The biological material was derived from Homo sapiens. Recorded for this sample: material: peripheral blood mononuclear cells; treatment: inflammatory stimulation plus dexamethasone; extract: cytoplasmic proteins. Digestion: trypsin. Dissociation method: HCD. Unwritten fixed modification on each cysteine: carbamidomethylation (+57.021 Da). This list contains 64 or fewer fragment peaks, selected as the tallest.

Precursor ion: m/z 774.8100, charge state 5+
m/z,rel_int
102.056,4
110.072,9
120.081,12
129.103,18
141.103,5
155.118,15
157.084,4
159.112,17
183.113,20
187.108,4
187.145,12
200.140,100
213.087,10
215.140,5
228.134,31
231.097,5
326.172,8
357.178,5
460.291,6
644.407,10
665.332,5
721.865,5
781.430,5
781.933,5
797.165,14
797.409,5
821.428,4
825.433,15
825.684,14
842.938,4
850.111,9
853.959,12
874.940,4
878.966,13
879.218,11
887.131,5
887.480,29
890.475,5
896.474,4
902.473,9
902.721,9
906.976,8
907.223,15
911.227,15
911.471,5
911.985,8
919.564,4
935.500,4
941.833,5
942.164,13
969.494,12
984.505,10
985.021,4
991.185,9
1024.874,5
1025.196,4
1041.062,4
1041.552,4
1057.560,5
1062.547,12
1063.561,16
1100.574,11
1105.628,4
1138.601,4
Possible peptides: {"NIETIIN(+0.98)TFHQYSVKLGHPDTLNQGEFKELVRK": "40%", "NIETIINTFHQ(+0.98)YSVKLGHPDTLNQGEFKELVRK": "25%", "NIETIINTFHQYSVKLGHPDTLNQGEFKELVRK isolated at M+1": "20%"}
Source protein: Protein S100-A9 (S100A9, P06702); Position in protein: 11-43; Taxon: Homo sapiens
Peak assignments, assuming the first: [(200.14, "a2"), (228.13, "b2"), (887.48, "y15 2+"), (129.10, "y1-H2O"), (878.97, "y15-NH3 2+"), (942.16, "y24 3+ iso1"), (120.08, "Imm-F"), (1100.57, "y28 3+"), (984.51, "y17 2+"), (644.41, "y5"), (110.07, "Imm-H"), (460.29, "y7 2+"), (357.18, "b3"), (781.93, "y13 2+ iso1"), (941.83, "y24 3+"), (781.43, "y13 2+"), (1105.63, "y9"), (102.06, "Imm-E"), (1041.06, "y18 2+"), (919.56, "y7")]